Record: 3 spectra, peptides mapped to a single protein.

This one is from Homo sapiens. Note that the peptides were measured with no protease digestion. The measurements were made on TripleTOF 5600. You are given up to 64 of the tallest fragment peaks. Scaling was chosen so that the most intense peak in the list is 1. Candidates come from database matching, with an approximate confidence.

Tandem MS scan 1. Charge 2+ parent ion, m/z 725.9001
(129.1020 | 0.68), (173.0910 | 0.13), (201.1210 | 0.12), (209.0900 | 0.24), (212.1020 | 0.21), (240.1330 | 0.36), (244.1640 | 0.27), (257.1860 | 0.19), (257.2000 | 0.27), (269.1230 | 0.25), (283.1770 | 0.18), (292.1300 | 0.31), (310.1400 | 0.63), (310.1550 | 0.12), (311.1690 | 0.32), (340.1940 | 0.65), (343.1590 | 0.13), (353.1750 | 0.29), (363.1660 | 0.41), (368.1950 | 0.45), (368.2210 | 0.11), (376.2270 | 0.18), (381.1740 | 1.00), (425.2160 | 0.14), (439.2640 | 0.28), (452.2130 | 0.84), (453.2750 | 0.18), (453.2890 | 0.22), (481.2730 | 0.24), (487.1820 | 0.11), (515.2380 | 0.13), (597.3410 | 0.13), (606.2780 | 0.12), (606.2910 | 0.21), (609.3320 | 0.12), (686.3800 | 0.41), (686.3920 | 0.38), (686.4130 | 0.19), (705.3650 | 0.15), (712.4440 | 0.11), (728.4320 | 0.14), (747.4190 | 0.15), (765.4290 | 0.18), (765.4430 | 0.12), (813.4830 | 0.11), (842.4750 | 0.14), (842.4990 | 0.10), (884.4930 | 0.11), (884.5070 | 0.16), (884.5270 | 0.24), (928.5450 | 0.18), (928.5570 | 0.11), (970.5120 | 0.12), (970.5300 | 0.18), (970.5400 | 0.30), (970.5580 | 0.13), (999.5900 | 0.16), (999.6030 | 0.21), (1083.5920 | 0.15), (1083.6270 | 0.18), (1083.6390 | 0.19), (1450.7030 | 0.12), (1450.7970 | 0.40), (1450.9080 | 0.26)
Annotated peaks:
mz,ion
244.1640,y2+
728.4320,y6+
928.5450,y8+
999.5900,y9+
209.0900,b2+
310.1400,b3+
381.1740,b4+
452.2130,b5+
292.1300,b3-H2O+
363.1660,b4-H2O+
606.2910,b7-H2O+
705.3650,b8-H2O+
1450.7970,precursor+
343.1590,internal VQD
Best hit: (-17.03)-QPTAAATVQDIKKP
P(correct): 0.99

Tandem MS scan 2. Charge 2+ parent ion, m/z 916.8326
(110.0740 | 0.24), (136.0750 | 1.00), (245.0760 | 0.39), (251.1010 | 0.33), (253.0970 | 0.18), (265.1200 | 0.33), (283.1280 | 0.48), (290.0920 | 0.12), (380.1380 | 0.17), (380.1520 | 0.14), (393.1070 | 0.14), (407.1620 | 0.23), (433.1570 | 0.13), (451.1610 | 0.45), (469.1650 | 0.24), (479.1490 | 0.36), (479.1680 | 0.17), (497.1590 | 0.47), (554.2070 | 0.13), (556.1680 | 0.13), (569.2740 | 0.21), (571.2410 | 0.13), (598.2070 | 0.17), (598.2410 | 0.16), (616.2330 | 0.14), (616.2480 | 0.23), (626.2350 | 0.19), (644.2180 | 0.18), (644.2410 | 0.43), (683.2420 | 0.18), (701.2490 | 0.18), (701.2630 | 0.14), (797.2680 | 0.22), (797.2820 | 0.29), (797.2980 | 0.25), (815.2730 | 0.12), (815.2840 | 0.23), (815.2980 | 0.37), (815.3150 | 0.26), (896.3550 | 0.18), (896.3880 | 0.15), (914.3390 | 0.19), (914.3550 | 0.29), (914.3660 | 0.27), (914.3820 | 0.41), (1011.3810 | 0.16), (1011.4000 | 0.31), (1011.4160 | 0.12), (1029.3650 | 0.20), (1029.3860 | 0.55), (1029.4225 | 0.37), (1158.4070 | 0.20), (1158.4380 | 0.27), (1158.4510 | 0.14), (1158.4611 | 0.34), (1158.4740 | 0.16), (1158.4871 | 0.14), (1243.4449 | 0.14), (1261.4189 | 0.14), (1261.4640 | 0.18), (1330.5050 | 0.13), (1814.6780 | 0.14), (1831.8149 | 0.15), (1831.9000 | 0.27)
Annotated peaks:
mz,ion
283.1280,y2+
245.0760,b2+
497.1590,b4+
644.2410,b5+
701.2490,b6+
815.2980,b7+
914.3660,b8+
1029.3860,b9+
1158.4380,b10+
1261.4640,b11+
265.1200,y2-H2O+
380.1520,y3-H2O+
554.2070,y5-H2O+
479.1490,b4-H2O+
683.2420,b6-H2O+
797.2820,b7-H2O+
896.3550,b8-H2O+
1011.3810,b9-H2O+
1243.4449,b11-H2O+
469.1650,a4+
616.2330,a5+
393.1070,internal CSSD
110.0740,imm. H
136.0750,imm. Y
Best hit: EDDHFGNVDECSSDYT
P(correct): 0.99

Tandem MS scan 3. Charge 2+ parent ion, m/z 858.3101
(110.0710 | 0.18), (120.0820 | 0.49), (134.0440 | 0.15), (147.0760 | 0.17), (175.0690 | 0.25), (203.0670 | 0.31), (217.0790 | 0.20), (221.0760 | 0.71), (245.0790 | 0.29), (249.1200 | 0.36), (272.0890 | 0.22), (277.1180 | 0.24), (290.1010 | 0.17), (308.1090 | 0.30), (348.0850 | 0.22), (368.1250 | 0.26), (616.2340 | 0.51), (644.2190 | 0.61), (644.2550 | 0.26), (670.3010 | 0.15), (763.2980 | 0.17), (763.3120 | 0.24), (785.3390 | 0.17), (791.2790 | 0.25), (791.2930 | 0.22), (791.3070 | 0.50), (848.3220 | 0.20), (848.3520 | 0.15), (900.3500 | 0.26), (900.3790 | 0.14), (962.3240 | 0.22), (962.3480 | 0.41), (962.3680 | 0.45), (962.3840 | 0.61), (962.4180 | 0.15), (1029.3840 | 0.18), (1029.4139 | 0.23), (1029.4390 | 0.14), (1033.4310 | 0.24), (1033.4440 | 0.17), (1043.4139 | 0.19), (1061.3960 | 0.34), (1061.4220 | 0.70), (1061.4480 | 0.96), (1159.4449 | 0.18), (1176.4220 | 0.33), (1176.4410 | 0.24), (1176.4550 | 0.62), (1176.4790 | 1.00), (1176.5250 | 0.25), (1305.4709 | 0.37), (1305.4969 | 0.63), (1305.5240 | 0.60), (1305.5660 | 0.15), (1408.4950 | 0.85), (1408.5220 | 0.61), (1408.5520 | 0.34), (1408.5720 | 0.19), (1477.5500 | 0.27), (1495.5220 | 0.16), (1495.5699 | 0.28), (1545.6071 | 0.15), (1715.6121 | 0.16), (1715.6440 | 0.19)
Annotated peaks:
mz,ion
134.0440,y1+
221.0760,y2+
308.1090,y3+
277.1180,b2+
644.2190,b5+
791.2930,b6+
848.3220,b7+
962.3680,b8+
1061.4220,b9+
1176.4550,b10+
1305.4969,b11+
1408.5220,b12+
1495.5220,b13+
203.0670,y2-H2O+
290.1010,y3-H2O+
1043.4139,b9-H2O+
1159.4449,b10-NH3+
644.2550,b11-H2O++
1477.5500,b13-H2O+
249.1200,a2+
616.2340,a5+
763.2980,a6+
1033.4310,a9+
1715.6121,precursor+
348.0850,internal DEC
110.0710,imm. H
120.0820,imm. F
Best hit: FEDDHFGNVDECSSD
P(correct): 0.99

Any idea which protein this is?
Lysosome-associated membrane glycoprotein 3 (LAMP3, Q9UQV4).

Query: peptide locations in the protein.
QPTAAATVQDIKKP (38-51), FEDDHFGNVDECSSD (365-379), EDDHFGNVDECSSDYT (366-381).

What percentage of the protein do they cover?
31 of 416 residues, which is 7%.